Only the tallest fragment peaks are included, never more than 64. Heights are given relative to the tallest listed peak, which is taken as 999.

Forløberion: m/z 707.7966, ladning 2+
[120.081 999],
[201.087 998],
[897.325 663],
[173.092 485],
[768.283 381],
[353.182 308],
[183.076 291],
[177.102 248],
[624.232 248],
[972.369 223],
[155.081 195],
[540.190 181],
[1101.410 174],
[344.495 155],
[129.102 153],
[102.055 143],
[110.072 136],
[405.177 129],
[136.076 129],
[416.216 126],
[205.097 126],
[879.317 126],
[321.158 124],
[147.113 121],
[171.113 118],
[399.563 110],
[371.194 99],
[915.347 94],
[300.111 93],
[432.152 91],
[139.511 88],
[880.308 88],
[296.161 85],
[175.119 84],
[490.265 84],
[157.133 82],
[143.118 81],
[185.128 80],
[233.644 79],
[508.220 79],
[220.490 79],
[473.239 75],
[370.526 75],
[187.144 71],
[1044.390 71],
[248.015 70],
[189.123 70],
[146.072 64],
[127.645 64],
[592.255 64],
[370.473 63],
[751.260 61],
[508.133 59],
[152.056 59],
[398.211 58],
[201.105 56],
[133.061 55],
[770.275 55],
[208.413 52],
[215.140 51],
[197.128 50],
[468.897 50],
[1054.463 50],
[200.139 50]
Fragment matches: 147.113 = y1 +K, 897.325 = y5, 1044.390 = y6 +F, 1101.410 = y7 +G, 201.087 = b2 +EA, 371.194 = b4 +LG, 129.102 = y1-H2O, 880.308 = y5-NH3, 183.076 = b2-H2O, 296.161 = b3-H2O, 353.182 = b4-H2O, 102.055 = a1, 173.092 = a2, 143.118 = int LG-CO, 157.133 = int AL-CO, 171.113 = int LG, 177.102 = int GF-CO, 185.128 = int AL, 205.097 = int GF, 120.081 = immonium F
Assignment: EALGFPMC[Glutathione]NK
Match confidence: very likely
Other candidates: n/a
Cleavages seen: 5 of 9; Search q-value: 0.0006; Protein: Glycine--tRNA ligase alpha subunit (glyQ, P67026); Position in protein: 292-301; Precursor neutral mass: 1413.579 Da; Order not shown by the fragments: E1-A2, P6-N9

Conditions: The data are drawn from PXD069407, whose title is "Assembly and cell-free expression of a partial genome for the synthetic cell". A multicistronic plasmid carrying several genes relevant to a synthetic cell, forming a partial minimal genome, was expressed in the recombinant PURE cell-free system. Sample conditions: material: cell-free expression reaction (PURE system); time: 16 h at 37 °C; extract: tryptic digest. Proteins were cut into peptides with trypsin. Data acquired on Q Exactive.